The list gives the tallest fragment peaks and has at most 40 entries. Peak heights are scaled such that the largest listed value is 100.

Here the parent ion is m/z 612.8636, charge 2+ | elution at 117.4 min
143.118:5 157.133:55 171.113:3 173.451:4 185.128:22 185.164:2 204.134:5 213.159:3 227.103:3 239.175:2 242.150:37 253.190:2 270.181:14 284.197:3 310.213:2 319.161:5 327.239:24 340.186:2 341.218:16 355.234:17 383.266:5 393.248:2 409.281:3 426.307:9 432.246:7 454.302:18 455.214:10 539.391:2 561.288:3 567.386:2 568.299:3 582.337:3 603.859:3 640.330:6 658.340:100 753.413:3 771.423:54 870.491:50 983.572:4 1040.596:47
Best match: QLLELVPGDLK
Probability correct: 45%
Alternative assignments: LGIGLLPEERK (10%)
Another sequence also explains some of the peaks.
Measured neutral mass: 1223.713 Da
Matched peaks (top candidate):
mz,ion
242.15,b2
310.21,int LVP
327.24,a3
355.23,b3
432.25,y4
603.86,parent-H2O(2+)
870.49,y8
983.57,y9

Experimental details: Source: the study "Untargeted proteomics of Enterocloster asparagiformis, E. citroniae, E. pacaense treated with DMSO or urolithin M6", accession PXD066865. Experimental condition: material: cell lysate; treatment: vehicle (DMSO); time: 4 h. Proteins were cut into peptides with trypsin. Tandem mass spectra were obtained on Orbitrap Fusion.